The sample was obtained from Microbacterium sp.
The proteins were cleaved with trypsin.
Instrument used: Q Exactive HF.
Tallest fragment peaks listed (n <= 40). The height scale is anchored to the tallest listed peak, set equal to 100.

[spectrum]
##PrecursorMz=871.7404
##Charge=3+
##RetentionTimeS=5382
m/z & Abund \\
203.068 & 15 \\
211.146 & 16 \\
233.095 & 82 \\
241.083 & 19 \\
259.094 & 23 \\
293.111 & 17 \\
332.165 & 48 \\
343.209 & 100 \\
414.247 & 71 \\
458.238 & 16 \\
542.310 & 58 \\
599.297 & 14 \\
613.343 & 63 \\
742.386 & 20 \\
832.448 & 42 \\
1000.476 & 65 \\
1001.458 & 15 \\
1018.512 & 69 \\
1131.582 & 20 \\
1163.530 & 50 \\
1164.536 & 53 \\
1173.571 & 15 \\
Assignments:
ion	m/z
y3+ +PAR	343.209
y4+ +A	414.247
y5+ +Q	542.310
y6+ +A	613.343
y7+ +E	742.386
y9+ +EE	1000.476
y10+ +Y	1163.530
b2+ +TM	233.095
b3+ +V	332.165
int. EE-H2O	241.083
int. EE	259.094
int. YE	293.111
y10+ iso1	1164.536
Proposed sequence: TMVYLGLADEEEVYEEEAQAPAR (high)
Error: +1.6 ppm
Intensity explained: 75%
Backbone bonds with an ion: 9 of 22
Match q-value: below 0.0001
Residues whose order the peaks leave open: T1-M2, Y4-V13, P21-R23